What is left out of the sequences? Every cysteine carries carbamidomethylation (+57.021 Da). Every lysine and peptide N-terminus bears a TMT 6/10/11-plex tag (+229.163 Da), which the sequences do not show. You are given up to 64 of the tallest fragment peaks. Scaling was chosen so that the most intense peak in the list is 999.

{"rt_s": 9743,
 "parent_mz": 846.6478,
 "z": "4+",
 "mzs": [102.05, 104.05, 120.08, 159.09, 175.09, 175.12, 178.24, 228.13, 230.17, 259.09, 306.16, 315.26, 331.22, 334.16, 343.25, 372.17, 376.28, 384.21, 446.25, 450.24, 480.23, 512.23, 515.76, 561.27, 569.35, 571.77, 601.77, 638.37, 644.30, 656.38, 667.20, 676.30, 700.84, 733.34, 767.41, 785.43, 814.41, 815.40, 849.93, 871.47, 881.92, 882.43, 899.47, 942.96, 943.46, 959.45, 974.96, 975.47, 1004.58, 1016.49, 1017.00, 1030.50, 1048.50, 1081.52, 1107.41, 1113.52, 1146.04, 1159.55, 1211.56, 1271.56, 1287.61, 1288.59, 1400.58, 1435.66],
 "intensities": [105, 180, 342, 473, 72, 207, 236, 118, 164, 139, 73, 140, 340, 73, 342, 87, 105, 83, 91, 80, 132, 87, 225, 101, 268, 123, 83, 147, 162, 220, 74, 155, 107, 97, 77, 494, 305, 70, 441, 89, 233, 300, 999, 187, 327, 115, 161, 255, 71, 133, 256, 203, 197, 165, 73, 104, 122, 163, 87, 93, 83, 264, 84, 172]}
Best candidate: LPESENMEEFWANLIGGVDM(ox)VTDDDRR (near certain)
Mods: oxidation on M20
Cleavages seen: 16 of 26
From protein: Fatty acid synthase (FASN, A0ABI7YDG3)
Protein positions: 166-192
Protein's organism: Felis catus
Observed mass: 3382.562 Da
Order taken from the database: P2-E3, A12-D19, M20-T22
Ions assigned: imm E = 102.05 | imm M = 104.05 | imm F = 120.08 | imm W = 159.09 | y_1 = 175.12 | int. NL = 228.13 | intact tag = 230.17 | int. EE = 259.09 | int. FW-28 = 306.16 | a_1 = 315.26 | y_2 = 331.22 | int. FW = 334.16 | b_1 = 343.25 | int. WAN = 372.17 | y_3 = 446.25 | y_8-64^2 = 480.23 | y_8^2 = 512.23 | y_4 = 561.27 | b_3 = 569.35 | b_4-18 = 638.37 | b_4 = 656.38 | y_5 = 676.30 | b_5-18 = 767.41 | b_5 = 785.43 | y_16-64^2 = 849.93 | a_6 = 871.47 | y_16^2 = 881.92 | y_16^2 isotope = 882.43 | b_6 = 899.47 | y_17-64^2 = 942.96 | y_17-64^2 isotope = 943.46 | y_17^2 = 974.96 | y_17^2 isotope = 975.47 | y_18-64^2 = 1016.49 | y_18-64^2 isotope = 1017.00 | b_7 = 1030.50 | y_18^2 = 1048.50 | b_8 = 1159.55 | b_9-17 = 1271.56 | b_9 = 1288.59 | b_10 = 1435.66

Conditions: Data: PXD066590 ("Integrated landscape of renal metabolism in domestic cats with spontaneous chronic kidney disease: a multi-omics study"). Species sampled: Felis catus. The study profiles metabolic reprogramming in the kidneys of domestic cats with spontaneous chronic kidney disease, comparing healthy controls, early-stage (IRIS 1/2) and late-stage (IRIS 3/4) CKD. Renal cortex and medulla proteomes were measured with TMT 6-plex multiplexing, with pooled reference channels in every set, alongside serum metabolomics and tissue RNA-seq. Experimental condition: material: kidney medulla. Proteolysis was carried out with trypsin. The spectra were recorded on Orbitrap Fusion Lumos.